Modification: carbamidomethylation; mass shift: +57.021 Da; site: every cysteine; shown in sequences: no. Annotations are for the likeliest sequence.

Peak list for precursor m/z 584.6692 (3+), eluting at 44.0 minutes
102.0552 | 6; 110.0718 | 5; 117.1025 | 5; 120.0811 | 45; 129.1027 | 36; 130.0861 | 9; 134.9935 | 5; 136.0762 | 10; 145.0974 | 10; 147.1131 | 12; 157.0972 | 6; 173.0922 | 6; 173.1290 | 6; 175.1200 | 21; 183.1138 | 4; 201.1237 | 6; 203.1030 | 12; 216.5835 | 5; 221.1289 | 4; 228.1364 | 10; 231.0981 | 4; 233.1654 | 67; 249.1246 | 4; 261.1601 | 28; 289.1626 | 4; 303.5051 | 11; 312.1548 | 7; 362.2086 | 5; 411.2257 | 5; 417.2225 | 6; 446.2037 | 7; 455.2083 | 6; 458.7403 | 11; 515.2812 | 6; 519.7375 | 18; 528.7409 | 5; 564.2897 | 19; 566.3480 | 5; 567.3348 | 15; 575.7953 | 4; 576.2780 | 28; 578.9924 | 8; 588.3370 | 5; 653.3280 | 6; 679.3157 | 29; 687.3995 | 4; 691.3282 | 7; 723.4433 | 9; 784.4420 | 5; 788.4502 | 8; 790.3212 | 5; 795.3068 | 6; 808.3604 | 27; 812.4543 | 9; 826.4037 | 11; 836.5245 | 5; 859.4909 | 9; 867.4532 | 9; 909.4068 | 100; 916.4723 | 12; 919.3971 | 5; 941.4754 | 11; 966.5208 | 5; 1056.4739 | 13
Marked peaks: 147.1131 = y1; 691.3282 = y6; 916.4723 = y8; 458.7403 = y8²⁺; 515.2812 = y9²⁺; 812.4543 = y15²⁺; 723.4433 = b7; 836.5245 = b8; 129.1027 = y1-H2O; 130.0861 = y1-NH3; 564.2897 = y10-NH3²⁺; 183.1138 = b4-NH3²⁺; 578.9924 = precursor-NH3³⁺; 102.0552 = Imm-E
Best match: KGPVLIDIPKDVSNEK (confidence 90%)
Modified residues: none | Formula: C78H134N20O25 | Calculated mass: 1750.9829 Da | Backbone bonds with an ion: 5 of 15
Probably mixed in: LFTEDFQNR [z=2] - 175.1200 = y1; 261.1601 = b2; 289.1626 = y2; 362.2086 = b3; 417.2225 = y3; 679.3157 = y5; 808.3604 = y6; 909.4068 = y7; 1056.4739 = y8

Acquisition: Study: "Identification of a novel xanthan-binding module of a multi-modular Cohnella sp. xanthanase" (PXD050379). The sample originates from Cohnella sp. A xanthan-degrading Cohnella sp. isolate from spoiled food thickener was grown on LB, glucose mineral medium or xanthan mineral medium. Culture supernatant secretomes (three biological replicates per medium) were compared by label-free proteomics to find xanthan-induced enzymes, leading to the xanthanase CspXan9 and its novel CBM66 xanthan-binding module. Conditions of this sample: strain: 56 VKM B-36720; genome: JAZDQE000000000; material: culture supernatant (secretome); extract: in-gel tryptic digest. For digestion, trypsin was used. These are HCD spectra acquired on Q Exactive HF.